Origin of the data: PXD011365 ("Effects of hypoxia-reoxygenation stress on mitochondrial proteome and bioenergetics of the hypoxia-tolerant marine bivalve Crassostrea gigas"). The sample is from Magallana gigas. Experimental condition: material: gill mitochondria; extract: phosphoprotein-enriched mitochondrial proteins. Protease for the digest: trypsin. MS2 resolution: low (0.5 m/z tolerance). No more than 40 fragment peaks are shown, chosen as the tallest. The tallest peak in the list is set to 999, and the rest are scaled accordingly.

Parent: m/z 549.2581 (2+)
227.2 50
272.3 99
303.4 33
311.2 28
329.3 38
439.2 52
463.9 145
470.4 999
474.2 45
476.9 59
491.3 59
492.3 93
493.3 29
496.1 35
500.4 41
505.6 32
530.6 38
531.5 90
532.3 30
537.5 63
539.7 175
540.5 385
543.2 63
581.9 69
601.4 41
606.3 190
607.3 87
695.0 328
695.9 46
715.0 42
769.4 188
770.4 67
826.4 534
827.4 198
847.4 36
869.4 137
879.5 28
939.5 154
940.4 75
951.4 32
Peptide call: SALGYDSQEK, almost certain
Formula: C46H72N12O19 | Calculated mass: 1096.5037 Da | Precursor error: -1.8 ppm | Matched intensity: 66% | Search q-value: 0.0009 | Measured neutral mass: 1096.502 Da
Interpreted peaks:
m/z 272.3: b3
m/z 311.2: b4-H2O
m/z 329.3: b4
m/z 470.4: y8(2+)
m/z 491.3: y4
m/z 492.3: b5
m/z 493.3: b5 iso1
m/z 540.5: p-H2O(2+)
m/z 606.3: y5
m/z 607.3: b6
m/z 769.4: y6
m/z 770.4: y6 iso1
m/z 826.4: y7
m/z 827.4: y7 iso1
m/z 939.5: y8
m/z 940.4: y8 iso1
m/z 951.4: b9